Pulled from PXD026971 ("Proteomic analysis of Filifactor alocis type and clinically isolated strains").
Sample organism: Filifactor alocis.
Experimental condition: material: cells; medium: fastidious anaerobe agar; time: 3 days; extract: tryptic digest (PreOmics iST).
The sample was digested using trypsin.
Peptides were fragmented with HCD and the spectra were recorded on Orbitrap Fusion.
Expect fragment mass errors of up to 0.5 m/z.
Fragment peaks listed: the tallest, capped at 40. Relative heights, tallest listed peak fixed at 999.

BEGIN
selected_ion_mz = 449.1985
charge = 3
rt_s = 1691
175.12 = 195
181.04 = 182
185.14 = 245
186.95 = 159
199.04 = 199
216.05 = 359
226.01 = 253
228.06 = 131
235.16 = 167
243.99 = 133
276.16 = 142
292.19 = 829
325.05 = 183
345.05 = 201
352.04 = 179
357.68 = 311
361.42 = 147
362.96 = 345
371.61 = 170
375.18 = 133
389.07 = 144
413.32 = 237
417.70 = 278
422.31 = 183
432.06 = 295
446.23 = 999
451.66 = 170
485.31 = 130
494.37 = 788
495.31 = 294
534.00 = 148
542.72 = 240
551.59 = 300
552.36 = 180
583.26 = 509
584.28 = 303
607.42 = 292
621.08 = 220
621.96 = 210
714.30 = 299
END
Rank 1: NEDSGEMHGLTR, confident, 99%
Molecular formula: C52H84N18O22S
Mass error: +0.6 ppm
Backbone bonds with an ion: 9 of 11
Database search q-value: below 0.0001
Organism: Filifactor alocis
Neutral mass: 1344.574 Da
Residues the ladder does not order: N1-E2, S4-G5
Annotated peaks:
mz,ion
175.12,y1+
216.05,a2+
226.01,b2-H2O+
243.99,b2+
276.16,y2+
292.19,y5++
357.68,y6++
389.07,y3+
422.31,y7++
446.23,y4+
494.37,y9++
551.59,y10++
583.26,y5+
714.30,y6+